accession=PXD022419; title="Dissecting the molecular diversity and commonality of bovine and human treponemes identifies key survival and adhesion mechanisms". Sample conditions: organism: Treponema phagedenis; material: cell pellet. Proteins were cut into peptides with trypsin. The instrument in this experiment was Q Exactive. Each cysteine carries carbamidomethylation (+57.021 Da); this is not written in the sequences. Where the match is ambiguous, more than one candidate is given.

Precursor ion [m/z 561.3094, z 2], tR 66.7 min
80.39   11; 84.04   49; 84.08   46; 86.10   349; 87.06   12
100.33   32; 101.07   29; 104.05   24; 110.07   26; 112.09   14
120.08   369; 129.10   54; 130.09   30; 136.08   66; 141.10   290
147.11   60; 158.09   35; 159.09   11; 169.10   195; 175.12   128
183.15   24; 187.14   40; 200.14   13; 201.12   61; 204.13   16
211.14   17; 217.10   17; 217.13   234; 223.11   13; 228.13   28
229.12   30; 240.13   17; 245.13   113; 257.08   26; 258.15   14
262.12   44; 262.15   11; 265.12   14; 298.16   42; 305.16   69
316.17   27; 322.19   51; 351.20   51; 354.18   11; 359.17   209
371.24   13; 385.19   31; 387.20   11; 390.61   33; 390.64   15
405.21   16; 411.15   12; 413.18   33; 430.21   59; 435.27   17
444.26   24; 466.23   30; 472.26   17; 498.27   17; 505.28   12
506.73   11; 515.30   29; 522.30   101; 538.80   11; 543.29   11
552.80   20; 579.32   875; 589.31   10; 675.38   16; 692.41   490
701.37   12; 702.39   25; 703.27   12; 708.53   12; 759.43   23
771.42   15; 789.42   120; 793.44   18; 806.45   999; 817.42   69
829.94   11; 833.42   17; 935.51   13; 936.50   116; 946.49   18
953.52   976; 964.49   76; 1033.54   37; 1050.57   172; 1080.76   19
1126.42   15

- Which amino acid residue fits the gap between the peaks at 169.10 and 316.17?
  Spacing 147.07 -> phenylalanine (F), residue mass 147.07.

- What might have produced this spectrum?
  APFNLGSIFR - 99%

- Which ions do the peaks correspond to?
  175.12 -> y1 | 322.19 -> y2 | 435.27 -> y3 | 522.30 -> y4 | 579.32 -> y5 | 692.41 -> y6 | 806.45 -> y7 | 953.52 -> y8 | 1050.57 -> y9 | 169.10 -> b2 | 316.17 -> b3 | 430.21 -> b4 | 543.29 -> b5 | 158.09 -> y1-NH3 | 305.16 -> y2-NH3 | 675.38 -> y6-NH3 | 789.42 -> y7-NH3 | 935.51 -> y8-H2O | 936.50 -> y8-NH3 | 1033.54 -> y9-NH3 | 298.16 -> b3-H2O | 413.18 -> b4-NH3 | 141.10 -> a2 | 515.30 -> a5 | 552.80 -> precursor-NH3++ | 200.14 -> NL-CO internal | 201.12 -> SI internal | 217.13 -> PF-CO internal | 228.13 -> NL internal | 240.13 -> LGS-H2O internal | 245.13 -> PF internal | 258.15 -> LGS internal | 262.12 -> FN internal | 359.17 -> PFN internal | 405.21 -> GSIF internal | 472.26 -> PFNL internal | 86.10 -> imm L/I | 87.06 -> imm N | 112.09 -> imm R-NH3 | 120.08 -> imm F

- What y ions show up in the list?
  y1, y2, y3, y4, y5, y6, y7, y8 and y9.